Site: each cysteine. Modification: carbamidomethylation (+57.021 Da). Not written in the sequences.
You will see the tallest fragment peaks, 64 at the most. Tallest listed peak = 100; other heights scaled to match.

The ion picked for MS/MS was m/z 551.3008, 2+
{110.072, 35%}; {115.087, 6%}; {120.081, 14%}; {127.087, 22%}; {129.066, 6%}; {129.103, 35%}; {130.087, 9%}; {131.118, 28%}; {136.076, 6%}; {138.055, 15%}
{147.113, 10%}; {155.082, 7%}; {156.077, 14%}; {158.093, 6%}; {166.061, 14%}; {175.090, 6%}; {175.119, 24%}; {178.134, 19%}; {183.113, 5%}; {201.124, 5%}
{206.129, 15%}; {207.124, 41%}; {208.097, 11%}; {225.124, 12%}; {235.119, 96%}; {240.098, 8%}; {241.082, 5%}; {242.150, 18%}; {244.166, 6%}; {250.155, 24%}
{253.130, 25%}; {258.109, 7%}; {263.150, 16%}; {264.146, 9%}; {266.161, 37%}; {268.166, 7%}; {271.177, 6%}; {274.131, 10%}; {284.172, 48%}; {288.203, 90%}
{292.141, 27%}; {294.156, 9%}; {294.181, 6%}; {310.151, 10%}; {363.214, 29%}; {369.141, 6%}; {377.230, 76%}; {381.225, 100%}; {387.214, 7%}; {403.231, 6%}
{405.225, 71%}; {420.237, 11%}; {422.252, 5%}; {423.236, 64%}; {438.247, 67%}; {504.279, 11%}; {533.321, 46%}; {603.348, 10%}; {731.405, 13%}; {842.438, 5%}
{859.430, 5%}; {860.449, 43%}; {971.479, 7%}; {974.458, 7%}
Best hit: LQEQVTDLR
Assignment confidence: confident, 99%
Calculated monoisotopic mass: 1100.5826 Da | Intensity explained: 18% | Organism: Mus musculus | Precursor neutral mass: 1100.587 Da | Order not shown by the fragments: L1-Q2
Peak assignments:
{110.072, 35%} ?; {115.087, 6%} ?; {120.081, 14%} ?; {127.087, 22%} ?; {129.066, 6%} ?; {129.103, 35%} ?; {130.087, 9%} ?; {131.118, 28%} ?; {136.076, 6%} ?; {138.055, 15%} ?
{147.113, 10%} ?; {155.082, 7%} ?; {156.077, 14%} ?; {158.093, 6%} y1-NH3; {166.061, 14%} ?; {175.090, 6%} ?; {175.119, 24%} y1; {178.134, 19%} ?; {183.113, 5%} ?; {201.124, 5%} ?
{206.129, 15%} ?; {207.124, 41%} ?; {208.097, 11%} ?; {225.124, 12%} b2-NH3; {235.119, 96%} ?; {240.098, 8%} ?; {241.082, 5%} ?; {242.150, 18%} b2; {244.166, 6%} ?; {250.155, 24%} ?
{253.130, 25%} ?; {258.109, 7%} ?; {263.150, 16%} ?; {264.146, 9%} ?; {266.161, 37%} ?; {268.166, 7%} ?; {271.177, 6%} y2-NH3; {274.131, 10%} ?; {284.172, 48%} ?; {288.203, 90%} y2
{292.141, 27%} ?; {294.156, 9%} ?; {294.181, 6%} ?; {310.151, 10%} ?; {363.214, 29%} ?; {369.141, 6%} ?; {377.230, 76%} ?; {381.225, 100%} ?; {387.214, 7%} ?; {403.231, 6%} y3
{405.225, 71%} ?; {420.237, 11%} ?; {422.252, 5%} ?; {423.236, 64%} ?; {438.247, 67%} ?; {504.279, 11%} y4; {533.321, 46%} ?; {603.348, 10%} y5; {731.405, 13%} y6; {842.438, 5%} y7-H2O
{859.430, 5%} ?; {860.449, 43%} y7; {971.479, 7%} y8-NH3; {974.458, 7%} ?

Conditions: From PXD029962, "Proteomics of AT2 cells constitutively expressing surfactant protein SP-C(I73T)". The biological source of the sample is Mus musculus. Conditions of this sample: strain: C57BL/6J; material: isolated lung alveolar type 2 cells; genotype: wild type (WT/CreERT). The protease used was trypsin. Instrument: Q Exactive HF; fragmentation: HCD.